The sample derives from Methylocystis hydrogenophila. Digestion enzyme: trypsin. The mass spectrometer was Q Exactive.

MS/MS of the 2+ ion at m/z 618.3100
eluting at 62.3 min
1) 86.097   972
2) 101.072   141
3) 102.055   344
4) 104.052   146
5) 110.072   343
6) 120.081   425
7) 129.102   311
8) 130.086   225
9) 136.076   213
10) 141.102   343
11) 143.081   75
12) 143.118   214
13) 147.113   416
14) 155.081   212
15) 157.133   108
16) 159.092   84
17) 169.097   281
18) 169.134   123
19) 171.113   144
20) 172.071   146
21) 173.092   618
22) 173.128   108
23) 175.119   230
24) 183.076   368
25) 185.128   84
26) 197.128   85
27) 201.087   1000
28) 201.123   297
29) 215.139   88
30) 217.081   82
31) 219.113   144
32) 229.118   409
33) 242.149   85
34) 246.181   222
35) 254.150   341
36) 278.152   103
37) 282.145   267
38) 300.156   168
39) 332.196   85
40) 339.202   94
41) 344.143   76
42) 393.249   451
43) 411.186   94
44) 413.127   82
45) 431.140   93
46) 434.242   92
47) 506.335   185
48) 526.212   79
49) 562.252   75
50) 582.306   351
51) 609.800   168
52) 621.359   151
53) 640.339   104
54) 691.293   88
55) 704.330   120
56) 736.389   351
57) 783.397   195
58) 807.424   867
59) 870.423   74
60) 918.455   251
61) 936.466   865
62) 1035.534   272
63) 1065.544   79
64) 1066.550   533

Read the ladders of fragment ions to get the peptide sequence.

A neutral mass of 1234.605 Da follows from the precursor at m/z 618.3100 with charge 2+.

y series, C-terminal residue first, counted from water plus a proton (19.018):
y1 147.113: +128.095 = K
y2 246.181: +99.068 = V
y3 393.249: +147.068 = F
y4 506.335: +113.086 = L/I
y5 621.359: +115.024 = D
y6 736.389: +115.030 = D
y7 807.424: +71.035 = A
y8 936.466: +129.042 = E
y9 1035.534: +99.068 = V
Final y -> MH+: 200.08 = a mass that would fit A + E

In the b series, reading runs from the N-terminus and begins at a proton (1.007):
b2 201.087: +200.080 = a mass that would fit A + E
b3 300.156: +99.069 = V

These singly charged ions give only part of the sequence: (200.080 Da)VEADDLFVK. L is written for L/I.

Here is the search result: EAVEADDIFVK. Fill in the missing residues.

EA accounts for the 200.080 gap (calc. 200.080).
Peptide mass: 1234.608 Da (calculated).

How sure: high
Labelled peaks: 86.097 -> immonium L/I, 102.055 -> a1+, 120.081 -> immonium F, 129.102 -> y1-H2O+, 130.086 -> y1-NH3+, 143.118 -> int(AV-CO), 147.113 -> y1+, 171.113 -> int(AV), 173.092 -> a2+, 183.076 -> b2-H2O+, 201.087 -> b2+, 201.123 -> int(VE-CO), 229.118 -> int(VE), 246.181 -> y2+, 282.145 -> b3-H2O+, 300.156 -> b3+, 344.143 -> int(DDI), 393.249 -> y3+, 411.186 -> b4-H2O+, 431.140 -> int(EADD), 506.335 -> y4+, 609.800 -> p-NH3++, 621.359 -> y5+, 736.389 -> y6+, 807.424 -> y7+, 918.455 -> y8-H2O+, 936.466 -> y8+, 1035.534 -> y9+